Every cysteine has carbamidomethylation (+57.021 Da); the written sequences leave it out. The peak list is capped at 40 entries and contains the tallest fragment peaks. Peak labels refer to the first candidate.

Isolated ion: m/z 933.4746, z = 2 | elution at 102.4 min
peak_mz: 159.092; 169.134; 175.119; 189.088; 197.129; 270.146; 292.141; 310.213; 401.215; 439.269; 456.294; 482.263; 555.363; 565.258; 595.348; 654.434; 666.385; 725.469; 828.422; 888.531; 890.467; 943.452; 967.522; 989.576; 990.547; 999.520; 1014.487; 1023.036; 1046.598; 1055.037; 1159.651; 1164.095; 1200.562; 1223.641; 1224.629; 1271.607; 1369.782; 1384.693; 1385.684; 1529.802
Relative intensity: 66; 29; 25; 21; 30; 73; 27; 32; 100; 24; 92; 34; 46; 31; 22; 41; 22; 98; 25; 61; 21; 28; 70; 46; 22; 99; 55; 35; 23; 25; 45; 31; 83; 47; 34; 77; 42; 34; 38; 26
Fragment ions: y1 +R (175.119), y3 +PE (401.215), y7 (828.422), y8 +D (943.452), y9 +A (1014.487), y10 +W (1200.562), y11 +A (1271.607), y12 +L (1384.693), b5 (482.263), b6 +L (595.348), b7 +A (666.385), PVL internal (310.213), immonium W (159.092), y12 M+1 (1385.684)
Candidates:
1. LGDPVLAWADIQADPER (almost certain, 99%)
Modifications: none; Formula: C83H128N22O27; Monoisotopic mass: 1864.9319 Da; Intensity explained: 36%; Backbone bonds with an ion: 8 of 16; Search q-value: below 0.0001; From protein: Nitrate reductase alpha subunit (narG, P9WJQ3); Species: Mycobacterium tuberculosis; Precursor neutral mass: 1864.935 Da; Residues the ladder does not order: L1-V5, I11-D14, P15-E16
Further peaks fit a co-eluting peptide: TSVWTVEPGHICPISM[+15.9949]TYAVVPALR (3+, m/z 934.14): b2 (189.088), y4 (456.294), y5 (555.363), y6 (654.434), y7 (725.469), y8 (888.531), y9 (989.576)

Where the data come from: The sample under study is from Mycobacterium tuberculosis H37Rv. Enzyme: trypsin. MS used: Orbitrap Eclipse.